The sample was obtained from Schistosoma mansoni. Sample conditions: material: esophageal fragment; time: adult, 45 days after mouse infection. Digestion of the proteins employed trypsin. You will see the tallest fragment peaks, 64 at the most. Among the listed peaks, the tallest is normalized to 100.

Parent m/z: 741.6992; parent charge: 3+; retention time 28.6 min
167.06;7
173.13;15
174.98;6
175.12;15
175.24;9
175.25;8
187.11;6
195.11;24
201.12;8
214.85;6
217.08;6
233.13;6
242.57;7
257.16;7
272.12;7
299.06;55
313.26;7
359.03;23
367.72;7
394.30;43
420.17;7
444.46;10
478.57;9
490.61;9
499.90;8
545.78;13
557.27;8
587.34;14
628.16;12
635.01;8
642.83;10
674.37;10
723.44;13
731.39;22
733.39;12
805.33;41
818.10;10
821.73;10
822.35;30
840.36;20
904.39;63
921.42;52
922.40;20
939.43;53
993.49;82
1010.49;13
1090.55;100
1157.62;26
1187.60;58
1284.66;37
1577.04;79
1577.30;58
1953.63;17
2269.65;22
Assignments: {"y7": 733.39, "y9 +PY": 993.49, "y10 +P": 1090.55, "y10 2+": 545.78, "y11 +P": 1187.60, "y12 +P": 1284.66, "y12 2+": 642.83, "b8": 840.36, "b9 +V": 939.43, "y2-H2O": 257.16, "y19-H2O 2+": 1010.49, "b4-NH3": 420.17, "b8-H2O": 822.35, "b9-H2O": 921.42, "b9-NH3": 922.40, "SV internal": 187.11, "PP internal": 195.11}
ID: QGNHTTNSVPPPPYSATQAQK - highly likely, 90%
Modified residues: none | Monoisotopic mass: 2222.0716 Da | Matched intensity: 44% | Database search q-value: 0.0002 | Taxon: Schistosoma mansoni | Precursor neutral mass: 2222.076 Da | Order not fixed by the main ion series: Q1-S8, P13-Y14, S15-K21